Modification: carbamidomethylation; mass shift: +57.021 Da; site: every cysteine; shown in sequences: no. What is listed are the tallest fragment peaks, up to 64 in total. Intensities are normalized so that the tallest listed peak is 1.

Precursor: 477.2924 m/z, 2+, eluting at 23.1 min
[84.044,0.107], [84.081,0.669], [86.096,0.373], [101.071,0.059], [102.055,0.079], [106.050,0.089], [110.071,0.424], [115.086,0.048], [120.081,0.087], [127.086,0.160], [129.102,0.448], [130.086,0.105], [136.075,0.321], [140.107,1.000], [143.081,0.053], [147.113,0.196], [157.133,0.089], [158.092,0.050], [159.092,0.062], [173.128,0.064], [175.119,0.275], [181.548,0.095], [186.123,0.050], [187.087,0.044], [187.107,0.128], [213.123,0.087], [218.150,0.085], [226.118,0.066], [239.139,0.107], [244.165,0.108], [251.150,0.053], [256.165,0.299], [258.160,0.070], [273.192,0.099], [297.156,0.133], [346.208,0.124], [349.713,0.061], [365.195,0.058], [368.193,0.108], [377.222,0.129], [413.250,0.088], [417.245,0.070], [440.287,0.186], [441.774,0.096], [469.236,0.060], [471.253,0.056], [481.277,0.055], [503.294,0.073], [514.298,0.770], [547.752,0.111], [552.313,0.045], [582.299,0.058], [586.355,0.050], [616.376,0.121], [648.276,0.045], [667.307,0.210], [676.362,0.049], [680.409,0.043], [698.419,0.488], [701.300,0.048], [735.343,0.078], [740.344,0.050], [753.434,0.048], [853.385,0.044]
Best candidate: AK[Propionyl]K[Propionyl]PAGAAK (fairly high, 90%)
Formula: C43H76N12O12 | Theoretical neutral mass: 952.5706 Da | Precursor mass error: -0.3 ppm | From protein: Histone H1.4 (H1-4, P10412) | Organism: Homo sapiens | Observed mass: 952.570 Da | Residues whose order the peaks leave open: G6-A7
Fragment matches: y1 at 147.113, y2 at 218.150, y4 at 346.208, y5 at 417.245, y6 at 514.298, y7 at 698.419, y7(2+) at 349.713, y8(2+) at 441.774, b2 at 256.165, b3 at 440.287, y1-H2O at 129.102, y1-NH3 at 130.086, b2-NH3 at 239.139, internal PAG at 226.118, internal PAGA at 297.156, internal PAGAA at 368.193, immonium K-NH3 at 84.081

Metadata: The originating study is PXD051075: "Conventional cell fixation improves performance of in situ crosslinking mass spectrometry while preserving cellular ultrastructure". Organisms in this study: Escherichia coli and Homo sapiens. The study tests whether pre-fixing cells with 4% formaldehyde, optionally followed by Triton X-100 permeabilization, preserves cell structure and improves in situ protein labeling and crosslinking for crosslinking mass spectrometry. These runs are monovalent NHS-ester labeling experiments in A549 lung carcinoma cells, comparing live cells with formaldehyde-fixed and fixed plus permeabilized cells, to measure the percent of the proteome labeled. Recorded for this sample: strain: A549; material: cells; treatment: 4% formaldehyde fixation; dose: 1 mM labeling reagent; time: 30 min labeling; medium: Ham's F-12K with 10% FBS. The protease here was trypsin. How were the spectra acquired? On Orbitrap Eclipse, using HCD.